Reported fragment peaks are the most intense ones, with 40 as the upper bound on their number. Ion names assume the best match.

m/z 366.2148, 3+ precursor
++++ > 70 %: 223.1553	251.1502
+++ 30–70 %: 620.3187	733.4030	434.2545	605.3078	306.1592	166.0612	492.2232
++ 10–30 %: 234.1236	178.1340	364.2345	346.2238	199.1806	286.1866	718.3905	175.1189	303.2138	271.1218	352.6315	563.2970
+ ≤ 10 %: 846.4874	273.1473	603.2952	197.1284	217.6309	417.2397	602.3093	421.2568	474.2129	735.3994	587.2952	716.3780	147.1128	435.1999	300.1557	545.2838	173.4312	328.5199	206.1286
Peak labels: 147.1128: y1 +K, 303.2138: y2 +R, 434.2545: y3 +M, 217.6309: y3++, 563.2970: y4 +E, 620.3187: y5 +G, 733.4030: y6 +L, 846.4874: y7 +I, 328.5199: y8+++ +H, 251.1502: b2 +IH, 364.2345: b3 +I, 286.1866: y2-NH3, 545.2838: y4-H2O, 273.1473: y4-H2O++, 602.3093: y5-H2O, 603.2952: y5-NH3, 716.3780: y6-NH3, 346.2238: b3-H2O, 223.1553: a2, 300.1557: LGE internal, 421.2568: HILG internal, 474.2129: GEMR internal
Best hit: IHILGEMRK
Estimated confidence: 99%
Calculated mass: 1095.6223 Da | Precursor error: +0.3 ppm | Intensity explained: 62% | Cleavages seen: 8 of 8 | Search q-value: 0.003 | Source protein: Polyribonucleotide nucleotidyltransferase (pnp, Q18BI4) | Position in protein: 533-541 | Taxon: Clostridioides difficile | Measured neutral mass: 1095.623 Da | Order not fixed by the main ion series: none

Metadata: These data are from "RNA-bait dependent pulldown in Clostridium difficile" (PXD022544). The sample derives from Clostridioides difficile 630. The sample: strain: 630; material: cell lysate; extract: RNA-bait pull-down eluate (streptavidin beads). Proteins were digested with trypsin. Note that the data were acquired on Orbitrap Fusion with HCD fragmentation.